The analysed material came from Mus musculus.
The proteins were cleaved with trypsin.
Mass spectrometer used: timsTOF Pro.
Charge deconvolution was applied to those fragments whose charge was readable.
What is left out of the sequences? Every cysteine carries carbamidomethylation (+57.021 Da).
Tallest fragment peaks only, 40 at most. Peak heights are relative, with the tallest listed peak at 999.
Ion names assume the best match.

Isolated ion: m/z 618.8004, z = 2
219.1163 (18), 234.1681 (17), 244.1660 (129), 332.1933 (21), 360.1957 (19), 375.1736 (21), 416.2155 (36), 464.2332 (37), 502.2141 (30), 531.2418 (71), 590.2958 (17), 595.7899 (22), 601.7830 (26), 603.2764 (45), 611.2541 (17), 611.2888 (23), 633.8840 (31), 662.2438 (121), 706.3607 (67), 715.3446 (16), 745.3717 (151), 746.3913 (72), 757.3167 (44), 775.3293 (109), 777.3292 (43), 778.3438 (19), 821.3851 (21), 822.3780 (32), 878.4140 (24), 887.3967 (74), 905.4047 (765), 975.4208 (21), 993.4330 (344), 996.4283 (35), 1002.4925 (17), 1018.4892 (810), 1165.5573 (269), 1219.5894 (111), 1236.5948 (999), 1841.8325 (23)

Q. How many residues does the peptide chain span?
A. A total of 10 residues.

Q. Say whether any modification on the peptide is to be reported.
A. Yes, modified as follows: hydroxyisobutyrylation on K5.

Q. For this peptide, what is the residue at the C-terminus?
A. Lysine (K)

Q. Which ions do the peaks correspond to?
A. {"y2 +PK": 244.1660, "y4 +GD": 416.2155, "y5 +D": 531.2418, "y6 +K[hydroxyisobutyryl]": 745.3717, "y7 +C": 905.4047, "y8 +L": 1018.4892, "y9 +F": 1165.5573, "b2 +AF": 219.1163, "b3 +L": 332.1933, "b5 +CK[hydroxyisobutyryl]": 706.3607, "b6 +D": 821.3851, "b7 +G": 878.4140, "b8 +D": 993.4330, "y7-H2O": 887.3967, "b8-H2O": 975.4208, "precursor": 1236.5948, "internal K[hydroxyisobutyryl]DGD": 502.2141}

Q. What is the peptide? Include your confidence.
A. AFLCK[hydroxyisobutyryl]DGDPK (prob. 0.90)